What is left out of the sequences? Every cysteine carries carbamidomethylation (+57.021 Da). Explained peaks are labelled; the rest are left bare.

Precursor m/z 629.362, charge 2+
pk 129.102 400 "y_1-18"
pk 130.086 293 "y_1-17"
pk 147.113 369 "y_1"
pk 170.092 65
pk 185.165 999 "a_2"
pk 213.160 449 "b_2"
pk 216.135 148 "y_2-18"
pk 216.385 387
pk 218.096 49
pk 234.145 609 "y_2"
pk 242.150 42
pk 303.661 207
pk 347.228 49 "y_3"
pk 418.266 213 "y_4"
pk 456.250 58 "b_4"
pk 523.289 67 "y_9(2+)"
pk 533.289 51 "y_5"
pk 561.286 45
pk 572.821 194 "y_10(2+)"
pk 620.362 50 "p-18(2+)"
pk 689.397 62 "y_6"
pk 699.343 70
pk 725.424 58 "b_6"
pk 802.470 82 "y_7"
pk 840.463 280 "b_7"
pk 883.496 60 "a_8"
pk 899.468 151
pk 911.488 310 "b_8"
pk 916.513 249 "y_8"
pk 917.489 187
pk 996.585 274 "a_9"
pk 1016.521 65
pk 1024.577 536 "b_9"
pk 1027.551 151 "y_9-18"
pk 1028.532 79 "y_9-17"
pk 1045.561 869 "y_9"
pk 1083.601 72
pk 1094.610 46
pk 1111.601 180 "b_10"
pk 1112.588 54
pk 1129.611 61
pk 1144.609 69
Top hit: LVENIRDALSK
Chance of being right: 99%
Mods: none
Elemental formula: C54H96N16O18
Calculated monoisotopic mass: 1256.7089 Da
Cleavages seen: 10 of 10
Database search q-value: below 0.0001
From protein: Zinc ABC transporter substrate-binding protein AdcA (IGS65_001820, A0AAX1K462)
Location: 154-164
Measured neutral mass: 1256.709 Da
Residues the ladder does not order: none

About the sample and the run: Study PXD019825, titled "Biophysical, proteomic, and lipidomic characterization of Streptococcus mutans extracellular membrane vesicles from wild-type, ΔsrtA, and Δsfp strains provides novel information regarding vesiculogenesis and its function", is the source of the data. Sample from Streptococcus mutans serotype C. Conditions of this sample: material: cytoplasmic membrane; medium: Terleckyj defined medium; genotype: wild type. Enzymatic digestion was performed using trypsin. Acquired on Q Exactive HF.